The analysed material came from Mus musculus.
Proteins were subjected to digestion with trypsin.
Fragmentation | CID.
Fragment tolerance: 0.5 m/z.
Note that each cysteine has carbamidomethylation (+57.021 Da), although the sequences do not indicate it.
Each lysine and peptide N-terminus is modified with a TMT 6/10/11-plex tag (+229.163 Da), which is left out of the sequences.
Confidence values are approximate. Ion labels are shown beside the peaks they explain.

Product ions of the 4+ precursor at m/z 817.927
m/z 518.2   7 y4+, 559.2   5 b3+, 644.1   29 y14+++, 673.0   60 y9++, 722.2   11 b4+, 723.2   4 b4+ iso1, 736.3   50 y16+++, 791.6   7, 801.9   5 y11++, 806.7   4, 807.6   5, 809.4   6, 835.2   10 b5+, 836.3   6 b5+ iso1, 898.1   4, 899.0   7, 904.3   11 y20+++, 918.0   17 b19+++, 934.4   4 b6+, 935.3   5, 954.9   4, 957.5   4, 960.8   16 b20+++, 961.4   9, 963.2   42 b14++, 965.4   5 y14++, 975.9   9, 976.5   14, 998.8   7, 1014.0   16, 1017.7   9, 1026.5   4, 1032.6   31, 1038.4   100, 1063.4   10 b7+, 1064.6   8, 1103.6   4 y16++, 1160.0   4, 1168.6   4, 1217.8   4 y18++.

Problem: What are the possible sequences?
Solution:
* ISEYIVEFEGNREEPGKWEELTR (near certain, 99%)

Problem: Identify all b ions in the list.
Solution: b3, b4, b5, b6, b7, b14, b19 and b20.

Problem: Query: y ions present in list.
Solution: y4, y9, y11, y14, y16, y18 and y20.

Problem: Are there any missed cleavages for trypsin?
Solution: Missed cleavage count: 2; located after R12 and K17.

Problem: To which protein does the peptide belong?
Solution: Neural cell adhesion molecule L1-like protein (Chl1, P70232), residues 642 to 664.